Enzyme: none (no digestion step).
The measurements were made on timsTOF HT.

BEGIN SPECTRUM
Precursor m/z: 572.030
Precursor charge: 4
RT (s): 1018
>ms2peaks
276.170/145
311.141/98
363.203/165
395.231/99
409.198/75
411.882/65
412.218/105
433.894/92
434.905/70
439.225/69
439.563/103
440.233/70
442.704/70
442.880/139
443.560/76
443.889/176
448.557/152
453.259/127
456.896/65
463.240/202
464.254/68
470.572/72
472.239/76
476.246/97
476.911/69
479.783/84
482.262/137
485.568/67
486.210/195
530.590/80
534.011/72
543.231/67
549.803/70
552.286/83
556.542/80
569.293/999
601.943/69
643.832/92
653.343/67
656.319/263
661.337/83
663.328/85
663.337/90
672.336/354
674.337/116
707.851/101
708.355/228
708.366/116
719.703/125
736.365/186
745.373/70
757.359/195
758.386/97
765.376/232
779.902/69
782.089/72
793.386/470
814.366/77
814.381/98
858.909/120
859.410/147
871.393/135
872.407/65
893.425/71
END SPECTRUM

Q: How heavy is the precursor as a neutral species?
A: The neutral mass is 2284.091 Da, from (m/z − 1.00728) × 4.

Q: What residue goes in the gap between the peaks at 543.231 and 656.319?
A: The step is 113.088; leucine or isoleucine (L/I) has residue mass 113.084 and matches it.

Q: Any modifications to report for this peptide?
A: None to report.

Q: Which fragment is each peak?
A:
395.231	y3+ +FKT
482.262	y4+ +S
569.293	y5+ +S
757.359	y7+ +GM
814.381	y8+ +G
871.393	y9+ +G
486.210	b5+
543.231	b6+ +G
656.319	b7+ +L
672.336	b13++
448.557	b13+++
707.851	b14++ +A
472.239	b14+++
736.365	b15++ +G
793.386	b17++ +GG
858.909	b18++ +M
601.943	b19+++ +S
464.254	y4-H2O+
663.328	b13-H2O++
893.425	b19-H2O++
276.170	int(FK)
363.203	int(SFK)
859.410	b18++ isotope

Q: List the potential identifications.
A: {"SGGHFGLKMRGSQAGGGMSSFKT": 0.99}

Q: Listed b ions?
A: b5, b6, b7, b13, b14, b15, b17, b18 and b19.

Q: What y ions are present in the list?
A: y3, y4, y5, y7, y8 and y9.

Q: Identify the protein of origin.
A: Seminal vesicle secretory protein 5 (Svs5, P30933), residues 92 to 114.

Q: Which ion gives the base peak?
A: mz=569.293; ion=y5+; description=the last 5 residues (SSFKT), charge 1+